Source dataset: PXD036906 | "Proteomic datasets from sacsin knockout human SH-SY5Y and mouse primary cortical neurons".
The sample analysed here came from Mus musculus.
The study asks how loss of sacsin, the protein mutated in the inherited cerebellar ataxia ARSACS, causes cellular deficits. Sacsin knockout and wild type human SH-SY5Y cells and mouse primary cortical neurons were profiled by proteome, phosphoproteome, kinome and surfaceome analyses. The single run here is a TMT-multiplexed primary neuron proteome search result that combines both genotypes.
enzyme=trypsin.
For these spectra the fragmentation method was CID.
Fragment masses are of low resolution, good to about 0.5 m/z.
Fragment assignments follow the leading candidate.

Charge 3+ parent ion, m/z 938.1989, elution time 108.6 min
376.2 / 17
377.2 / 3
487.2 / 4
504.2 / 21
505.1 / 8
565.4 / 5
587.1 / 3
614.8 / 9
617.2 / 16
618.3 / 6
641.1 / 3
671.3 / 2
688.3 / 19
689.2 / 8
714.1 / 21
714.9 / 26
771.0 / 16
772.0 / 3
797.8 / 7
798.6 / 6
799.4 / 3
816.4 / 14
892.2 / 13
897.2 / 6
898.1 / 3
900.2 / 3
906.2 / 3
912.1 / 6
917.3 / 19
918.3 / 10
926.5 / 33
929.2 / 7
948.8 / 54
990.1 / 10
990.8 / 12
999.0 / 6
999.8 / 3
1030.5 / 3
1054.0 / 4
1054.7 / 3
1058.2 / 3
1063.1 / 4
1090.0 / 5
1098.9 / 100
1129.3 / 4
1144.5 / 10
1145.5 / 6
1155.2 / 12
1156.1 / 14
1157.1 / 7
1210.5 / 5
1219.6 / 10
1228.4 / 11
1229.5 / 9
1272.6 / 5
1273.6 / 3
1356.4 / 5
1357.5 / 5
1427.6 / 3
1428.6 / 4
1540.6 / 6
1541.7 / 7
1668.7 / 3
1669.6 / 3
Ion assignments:
* 376.2 = y1 +K(+229.16)
* 504.2 = y2 +Q
* 617.2 = y3 +L
* 688.3 = y4 +A
* 917.3 = y6 +TQ
* 1030.5 = y7 +I
* 1144.5 = y8 +N
* 1272.6 = y9 +Q
* 587.1 = b3 +(+229.16)-EEV
* 929.2 = b7
* 1058.2 = b8 +E
* 1129.3 = b9 +A
* 1228.4 = b10 +V
* 614.8 = b10++
* 1356.4 = b11 +Q
* 1427.6 = b12 +A
* 714.9 = b12++
* 1540.6 = b13 +I
* 771.0 = b13++
* 1668.7 = b14 +Q
* 892.2 = b15++ +N
* 948.8 = b16++ +I
* 1063.1 = b18++ +TQ
* 1098.9 = b19++ +A
* 1155.2 = b20++ +L
* 487.2 = y2-NH3
* 671.3 = y4-NH3
* 1054.0 = b18-H2O++
* 816.4 = y5 or b6
* 990.1 = b17-H2O++ or y16-H2O++
* 377.2 = y1 13C
* 505.1 = y2 13C
* 618.3 = y3 13C
* 689.2 = y4 13C
* 918.3 = y6 13C
* 1145.5 = y8 13C
* 1229.5 = b10 13C
* 1273.6 = y9 13C
* 1357.5 = b11 13C
* 1541.7 = b13 13C
* 1669.6 = b14 13C
Call: (+229.16)-EEVAGTLEAVQAIQNITQALQK(+229.16)
Confidence: secure, 99%
Also possible: n/a
Mods: a TMT 6/10/11-plex tag on the N-terminus and a TMT 6/10/11-plex tag on K22 | Error: +0.0 ppm | Protein: F-BAR domain only protein 2 (Fcho2, Q3UQN2) | Residues: 117-138 | Residues whose order the peaks leave open: E1-V3, A4-L7, T17-Q18